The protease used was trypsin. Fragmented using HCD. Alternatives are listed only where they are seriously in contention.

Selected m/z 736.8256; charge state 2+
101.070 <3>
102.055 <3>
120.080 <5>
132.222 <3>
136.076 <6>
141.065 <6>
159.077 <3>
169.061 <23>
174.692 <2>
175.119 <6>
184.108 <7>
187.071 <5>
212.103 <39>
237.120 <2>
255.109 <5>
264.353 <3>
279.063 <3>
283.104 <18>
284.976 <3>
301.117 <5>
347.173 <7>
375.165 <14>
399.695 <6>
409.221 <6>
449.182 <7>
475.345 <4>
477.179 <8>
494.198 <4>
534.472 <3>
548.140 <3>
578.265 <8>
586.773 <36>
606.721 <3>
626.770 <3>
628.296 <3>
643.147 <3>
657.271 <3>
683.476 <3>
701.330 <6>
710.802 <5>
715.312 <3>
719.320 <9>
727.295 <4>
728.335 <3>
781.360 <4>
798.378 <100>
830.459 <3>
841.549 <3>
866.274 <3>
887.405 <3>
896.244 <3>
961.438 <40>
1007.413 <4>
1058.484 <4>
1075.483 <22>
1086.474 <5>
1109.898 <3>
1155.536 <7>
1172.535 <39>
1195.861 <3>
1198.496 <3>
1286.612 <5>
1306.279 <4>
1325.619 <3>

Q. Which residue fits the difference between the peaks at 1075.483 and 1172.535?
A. Gap of 97.052 observed, consistent with residue mass 97.053 for proline (P).

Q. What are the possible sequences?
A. (ac)-SGNPNYPYEFSR, 99%

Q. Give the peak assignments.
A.
175.119,y1
409.221,y3
701.330,y5
798.378,y6
399.695,y6++
961.438,y7
1075.483,y8
1172.535,y9
586.773,y9++
187.071,b2
301.117,b3
781.360,y6-NH3
578.265,y9-NH3++
169.061,b2-H2O
283.104,b3-H2O
494.198,b5-H2O
657.271,b6-H2O
102.055,a1
159.077,a2
184.108,internal NP-CO
212.103,internal NP
375.165,internal PNY
120.080,imm F
136.076,imm Y

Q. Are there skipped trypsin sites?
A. No missed sites.

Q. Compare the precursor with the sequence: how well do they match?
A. The calculated m/z is 736.8257, so the error is -0.1 ppm.

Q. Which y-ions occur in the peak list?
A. y1, y3, y5, y6, y7, y8 and y9.

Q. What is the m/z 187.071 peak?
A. m/z 187.071 = b2; the first 2 residues (SG), charge 1+.